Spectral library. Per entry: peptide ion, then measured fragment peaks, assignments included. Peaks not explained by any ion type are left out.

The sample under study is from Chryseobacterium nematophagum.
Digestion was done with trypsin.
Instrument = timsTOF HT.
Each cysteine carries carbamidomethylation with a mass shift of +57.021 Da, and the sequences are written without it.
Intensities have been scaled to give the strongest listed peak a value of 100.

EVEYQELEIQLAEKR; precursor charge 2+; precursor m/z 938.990
peak 303.214 / 1 = y2
peak 358.161 / 2 = b3
peak 432.258 / 1 = y3
peak 503.295 / 3 = y4
peak 616.379 / 4 = y5
peak 631.270 / 1 = b5-18
peak 649.285 / 2 = b5
peak 744.437 / 6 = y6
peak 778.324 / 2 = b6
peak 857.523 / 4 = y7
peak 891.411 / 2 = b7
peak 986.563 / 5 = y8
peak 1020.451 / 2 = b8
peak 1099.648 / 6 = y9
peak 1228.692 / 6 = y10
peak 1338.732 / 2 = y11-18
peak 1356.742 / 5 = y11
peak 1519.815 / 7 = y12
peak 1630.834 / 2 = y13-18
peak 1648.858 / 9 = y13
peak 1747.923 / 3 = y14
peak 1876.971 / 100 = precursor
Certainty: firm, 99%